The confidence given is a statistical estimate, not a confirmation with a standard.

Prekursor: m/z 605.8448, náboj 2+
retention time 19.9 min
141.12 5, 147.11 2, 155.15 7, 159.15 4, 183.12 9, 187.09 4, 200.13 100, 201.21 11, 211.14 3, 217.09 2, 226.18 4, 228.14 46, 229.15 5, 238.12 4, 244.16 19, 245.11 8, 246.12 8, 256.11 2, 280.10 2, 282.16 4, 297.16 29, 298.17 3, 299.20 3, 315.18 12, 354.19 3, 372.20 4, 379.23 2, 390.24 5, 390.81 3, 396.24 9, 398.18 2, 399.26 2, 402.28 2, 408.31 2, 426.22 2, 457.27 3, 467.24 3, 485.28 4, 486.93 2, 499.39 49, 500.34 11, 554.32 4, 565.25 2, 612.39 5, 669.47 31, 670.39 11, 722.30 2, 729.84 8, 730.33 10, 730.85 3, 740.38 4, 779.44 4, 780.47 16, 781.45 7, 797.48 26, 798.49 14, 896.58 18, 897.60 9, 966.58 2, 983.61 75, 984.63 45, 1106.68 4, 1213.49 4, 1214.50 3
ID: NISVQGLPSAPK
Reliability: 0.99
Modified residues: none | Elemental formula: C53H91N15O17 | Theoretical neutral mass: 1209.6717 Da | Precursor error: +2.7 ppm | Explained intensity: 76% | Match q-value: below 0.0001 | Taxon: Nitrosopumilus maritimus
Interpreted peaks:
m/z 147.11: y1
m/z 244.16: y2
m/z 402.28: y4
m/z 499.39: y5
m/z 612.39: y6
m/z 669.47: y7
m/z 797.48: y8
m/z 896.58: y9
m/z 983.61: y10
m/z 228.14: b2
m/z 226.18: y2-H2O
m/z 779.44: y8-H2O
m/z 780.47: y8-NH3
m/z 966.58: y10-NH3
m/z 211.14: b2-NH3
m/z 297.16: b3-H2O
m/z 396.24: b4-H2O
m/z 200.13: a2
m/z 315.18: b3 or y3
m/z 500.34: y5 M+1
m/z 670.39: y7 M+1
m/z 798.49: y8 M+1
m/z 897.60: y9 M+1
m/z 984.63: y10 M+1

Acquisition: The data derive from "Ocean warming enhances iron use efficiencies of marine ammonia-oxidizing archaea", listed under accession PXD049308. Sample source (organism): Nitrosopumilus maritimus SCM1. Sample details: strain: SCM1; material: whole cells; medium: trace metal clean medium with 1 mM ammonia. Digest: trypsin. Spectrometer: Orbitrap Fusion. Expect fragment mass errors of up to 0.5 m/z.